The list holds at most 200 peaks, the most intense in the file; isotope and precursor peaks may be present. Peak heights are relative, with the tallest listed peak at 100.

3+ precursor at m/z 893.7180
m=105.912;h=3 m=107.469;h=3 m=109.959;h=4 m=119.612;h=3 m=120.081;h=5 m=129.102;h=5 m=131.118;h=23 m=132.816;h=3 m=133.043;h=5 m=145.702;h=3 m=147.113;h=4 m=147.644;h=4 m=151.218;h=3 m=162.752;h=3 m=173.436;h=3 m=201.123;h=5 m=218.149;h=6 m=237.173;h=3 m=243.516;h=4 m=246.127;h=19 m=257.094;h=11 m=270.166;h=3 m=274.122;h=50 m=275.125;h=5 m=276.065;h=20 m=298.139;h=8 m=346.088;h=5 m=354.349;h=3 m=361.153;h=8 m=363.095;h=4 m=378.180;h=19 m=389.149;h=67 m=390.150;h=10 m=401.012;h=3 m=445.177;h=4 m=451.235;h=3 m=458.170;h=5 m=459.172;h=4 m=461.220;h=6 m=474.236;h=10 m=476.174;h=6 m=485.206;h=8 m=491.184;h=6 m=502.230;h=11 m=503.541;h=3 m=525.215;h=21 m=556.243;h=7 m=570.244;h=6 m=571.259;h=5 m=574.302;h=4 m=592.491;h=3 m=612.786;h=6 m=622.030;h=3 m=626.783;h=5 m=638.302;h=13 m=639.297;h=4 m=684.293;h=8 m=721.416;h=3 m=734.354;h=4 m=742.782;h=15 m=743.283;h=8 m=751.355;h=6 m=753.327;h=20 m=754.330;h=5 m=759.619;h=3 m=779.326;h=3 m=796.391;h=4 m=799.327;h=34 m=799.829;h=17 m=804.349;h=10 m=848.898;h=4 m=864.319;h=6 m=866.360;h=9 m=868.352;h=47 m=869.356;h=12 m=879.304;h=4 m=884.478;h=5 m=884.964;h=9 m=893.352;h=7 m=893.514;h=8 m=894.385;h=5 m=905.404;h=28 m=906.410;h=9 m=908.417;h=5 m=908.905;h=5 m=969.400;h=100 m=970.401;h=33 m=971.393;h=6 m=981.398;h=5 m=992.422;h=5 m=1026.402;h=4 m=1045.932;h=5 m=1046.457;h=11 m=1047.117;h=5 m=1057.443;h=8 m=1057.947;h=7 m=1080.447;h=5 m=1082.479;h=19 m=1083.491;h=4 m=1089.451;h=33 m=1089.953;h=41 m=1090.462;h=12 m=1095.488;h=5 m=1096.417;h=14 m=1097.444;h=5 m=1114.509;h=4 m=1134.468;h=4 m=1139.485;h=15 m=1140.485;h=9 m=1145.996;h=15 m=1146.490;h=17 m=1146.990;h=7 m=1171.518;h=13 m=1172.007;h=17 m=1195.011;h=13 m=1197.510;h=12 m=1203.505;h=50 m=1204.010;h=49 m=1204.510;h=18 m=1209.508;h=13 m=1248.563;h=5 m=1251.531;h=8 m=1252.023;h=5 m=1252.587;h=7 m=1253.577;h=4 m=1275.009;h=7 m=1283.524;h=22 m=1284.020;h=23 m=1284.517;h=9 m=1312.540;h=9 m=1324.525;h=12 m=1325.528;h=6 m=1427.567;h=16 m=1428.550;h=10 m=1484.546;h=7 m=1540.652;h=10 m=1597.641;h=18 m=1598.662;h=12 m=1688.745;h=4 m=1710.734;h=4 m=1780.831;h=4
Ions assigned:
mz,ion
147.113,y1+
218.149,y2+
378.180,y3+
525.215,y4+
638.302,y5+
753.327,y6+
868.352,y7+
969.400,y8+
485.206,y8++
1082.479,y9+
1197.510,y10+
1312.540,y11+
1427.567,y12+
1540.652,y13+
908.417,y15++
1045.932,y17++
1089.451,y18++
1145.996,y19++
1203.505,y20++
1283.524,y21++
274.122,b2+
389.149,b3+
502.230,b4+
864.319,b7+
992.422,b8+
1139.485,b9+
570.244,b9++
626.783,b10++
684.293,b11++
1597.641,b13+
799.327,b13++
1710.734,b14+
129.102,y1-H2O+
201.123,y2-NH3+
461.220,y4-CH4SO+
574.302,y5-CH4SO+
804.349,y7-CH4SO+
905.404,y8-CH4SO+
1080.447,y18-H2O++
1195.011,y20-NH3++
1251.531,y21-CH4SO++
1275.009,y21-NH3++
571.259,b5-H2O+
246.127,a2+
361.153,a3+
474.236,a4+
276.065,int C[Carbamidomethyl]D
346.088,int DDD
363.095,int SC[Carbamidomethyl]D
459.172,int LDDD
120.081,F immonium
133.043,C(cam) immonium
275.125,b2+ isotope
390.150,b3+ isotope
754.330,y6+ isotope
799.829,b13++ isotope
869.356,y7+ isotope
906.410,y8-CH4SO+ isotope
970.401,y8+ isotope
1083.491,y9+ isotope
1089.953,y18++ isotope
1090.462,y18++ 2nd isotope
1140.485,b9+ isotope
1146.490,y19++ isotope
1146.990,y19++ 2nd isotope
1204.010,y20++ isotope
1204.510,y20++ 2nd isotope
1252.023,y21-CH4SO++ isotope
1284.020,y21++ isotope
1284.517,y21++ 2nd isotope
Top hit: IC[Carbamidomethyl]DISC[Carbamidomethyl]DKFLDDDITDDIM[Oxidation]C[Carbamidomethyl]AK
Confidence: confident, 99%
Chemical formula: C109H175N27O43S4
Calculated monoisotopic mass: 2678.1220 Da
Mass error: +3.8 ppm
Cleavages seen: 20 of 21
Residues the ladder does not order: C6-D7

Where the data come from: Organism(s): Homo sapiens. The fragmentation method was HCD.